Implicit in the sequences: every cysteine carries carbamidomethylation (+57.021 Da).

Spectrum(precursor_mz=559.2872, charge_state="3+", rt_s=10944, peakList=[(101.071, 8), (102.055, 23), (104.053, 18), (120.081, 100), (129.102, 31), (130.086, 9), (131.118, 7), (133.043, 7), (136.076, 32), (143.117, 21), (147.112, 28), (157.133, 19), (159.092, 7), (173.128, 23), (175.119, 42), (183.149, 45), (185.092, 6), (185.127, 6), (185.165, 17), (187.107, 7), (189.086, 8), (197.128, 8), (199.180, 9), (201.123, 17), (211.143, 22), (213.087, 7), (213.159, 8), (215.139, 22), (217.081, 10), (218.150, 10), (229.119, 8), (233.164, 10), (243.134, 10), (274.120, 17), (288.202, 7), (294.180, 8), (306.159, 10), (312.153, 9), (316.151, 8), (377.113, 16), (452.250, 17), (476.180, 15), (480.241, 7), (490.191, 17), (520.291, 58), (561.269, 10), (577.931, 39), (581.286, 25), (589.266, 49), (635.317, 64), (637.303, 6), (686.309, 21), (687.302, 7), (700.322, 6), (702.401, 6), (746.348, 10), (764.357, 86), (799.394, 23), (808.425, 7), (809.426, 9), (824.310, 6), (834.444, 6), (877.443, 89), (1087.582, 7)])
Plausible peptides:
1. LCSEVPILEDTLMR: 99%
Modified residues: only the fixed ones
Monoisotopic mass: 1674.8321 Da
Mass error: +4.6 ppm
Share of listed intensity explained: 58%
Taxon: Homo sapiens
Precursor neutral mass: 1674.840 Da
Annotated peaks: 102.055 -> E immonium; 104.053 -> M immonium; 133.043 -> C(cam) immonium; 175.119 -> y1; 183.149 -> int PI-CO; 189.086 -> int SE-CO; 197.128 -> int VP; 201.123 -> int EV-CO; 211.143 -> int PI; 215.139 -> int TL; 217.081 -> int SE; 229.119 -> int EV; 243.134 -> int LE; 274.120 -> b2; 306.159 -> y2; 316.151 -> int SEV; 377.113 -> int CSE; 476.180 -> int CSEV; 490.191 -> b4; 520.291 -> y4; 561.269 -> a5; 589.266 -> b5; 635.317 -> y5; 686.309 -> b6; 746.348 -> y6-H2O; 764.357 -> y6; 799.394 -> b7; 877.443 -> y7; 1087.582 -> y9

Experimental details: Sample organism: Homo sapiens. Experimental condition: material: colorectal tissue, microdissected cells (FFPE); clinical group: adenoma. Enzymatic digestion was performed using trypsin. Ions fragmented via HCD.